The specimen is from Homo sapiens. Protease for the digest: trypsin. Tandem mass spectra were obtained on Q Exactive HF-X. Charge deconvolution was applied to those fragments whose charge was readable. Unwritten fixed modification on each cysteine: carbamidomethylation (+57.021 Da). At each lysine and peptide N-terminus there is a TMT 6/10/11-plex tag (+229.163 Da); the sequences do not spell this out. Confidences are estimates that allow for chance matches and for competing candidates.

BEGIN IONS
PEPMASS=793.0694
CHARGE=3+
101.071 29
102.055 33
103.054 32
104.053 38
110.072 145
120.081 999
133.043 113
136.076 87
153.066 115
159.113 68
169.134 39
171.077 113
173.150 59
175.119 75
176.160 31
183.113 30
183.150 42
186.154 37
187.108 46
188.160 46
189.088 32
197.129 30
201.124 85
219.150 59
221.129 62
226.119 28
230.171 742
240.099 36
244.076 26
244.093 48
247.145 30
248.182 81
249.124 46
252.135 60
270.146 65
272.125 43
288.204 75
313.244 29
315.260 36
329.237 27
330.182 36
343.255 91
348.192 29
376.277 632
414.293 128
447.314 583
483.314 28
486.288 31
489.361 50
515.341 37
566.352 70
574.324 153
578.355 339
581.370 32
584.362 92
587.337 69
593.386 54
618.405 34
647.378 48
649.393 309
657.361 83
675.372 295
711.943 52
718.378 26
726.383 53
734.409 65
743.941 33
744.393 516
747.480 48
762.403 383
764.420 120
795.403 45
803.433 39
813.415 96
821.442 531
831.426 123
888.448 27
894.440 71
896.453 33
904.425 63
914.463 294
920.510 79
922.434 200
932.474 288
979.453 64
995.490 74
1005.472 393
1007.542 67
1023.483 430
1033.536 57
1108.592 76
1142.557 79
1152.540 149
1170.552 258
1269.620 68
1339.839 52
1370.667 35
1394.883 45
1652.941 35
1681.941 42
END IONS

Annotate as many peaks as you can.
y1 +K 376.277, y2 +A 447.314, y3 +M 578.355, y4 +A 649.393, y5 +D 764.420, y6 +G 821.442, y7 +V 920.510, y8 +S 1007.542, y9 +T 1108.592, b1 +L 343.255, b2 +A 414.293, b3 +C 574.324, b4 +T 675.372, b5 +S 762.403, b6 +C 922.434, b7 +T 1023.483, b8 +F 1170.552, b9 +V 1269.620, b10 +T 1370.667, y6-H2O 803.433, b4-H2O 657.361, b5-H2O 744.393, b6-H2O 904.425, b7-H2O 1005.472, b8-H2O 1152.540, a1 315.260, a4 647.378, a5 734.409, a6 894.440, a7 995.490, a8 1142.557, int(SV-CO) 159.113, int(TS-H2O) 171.077, int(VT-H2O) 183.113, int(SV) 187.108, int(TS) 189.088, int(VT) 201.124, int(FV-CO) 219.150, int(TF-CO) 221.129, int(GDA) 244.093, int(FV) 247.145, int(TF) 249.124, int(VGD) 272.125, int(TFV-H2O) 330.182, int(TFV) 348.192, immonium M 104.053, immonium F 120.081, immonium C(cam) 133.043, tag ion 230.171

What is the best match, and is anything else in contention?
LACTSCTFVTSVGDAMAK
Probability correct: 0.99
Alternative assignments: none in contention

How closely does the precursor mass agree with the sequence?
Against the calculated m/z of 793.0704, the error is -1.2 ppm.